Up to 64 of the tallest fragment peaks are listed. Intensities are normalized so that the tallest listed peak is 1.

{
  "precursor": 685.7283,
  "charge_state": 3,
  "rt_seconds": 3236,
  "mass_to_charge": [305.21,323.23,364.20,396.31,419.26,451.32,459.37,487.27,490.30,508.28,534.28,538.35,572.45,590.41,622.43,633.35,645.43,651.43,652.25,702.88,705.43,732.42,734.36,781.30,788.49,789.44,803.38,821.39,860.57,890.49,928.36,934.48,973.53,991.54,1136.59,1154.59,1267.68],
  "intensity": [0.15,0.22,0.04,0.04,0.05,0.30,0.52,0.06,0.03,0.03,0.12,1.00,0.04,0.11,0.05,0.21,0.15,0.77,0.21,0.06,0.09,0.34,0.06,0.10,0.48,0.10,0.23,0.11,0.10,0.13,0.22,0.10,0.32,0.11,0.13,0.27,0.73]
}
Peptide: [+304.2071]-NDVVGTTYLHLSK[+304.2071] (99%)
Mods: a TMTpro tag on the N-terminus and a TMTpro tag on K13
Elemental formula: C80[13C]14H153N19[15N]4O27
Monoisotopic mass: 2054.1657 Da
Bonds covered: 12 of 12
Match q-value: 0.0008
Source protein: Myoferlin (MYOF, Q9NZM1)
Location: 451-463
Taxon: Homo sapiens
Precursor neutral mass: 2054.163 Da
Explained peaks: 451.32: y1; 538.35: y2; 651.43: y3; 788.49: y4; 419.26: b1; 534.28: b2; 633.35: b3; 732.42: b4; 789.44: b5; 890.49: b6; 991.54: b7; 1154.59: b8; 1267.68: b9; 702.88: b10(2+); 973.53: b7-18; 1136.59: b8-18; 305.21: intact tag

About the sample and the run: Species: Homo sapiens. Digested with trypsin. Mass spectrometer: Q Exactive.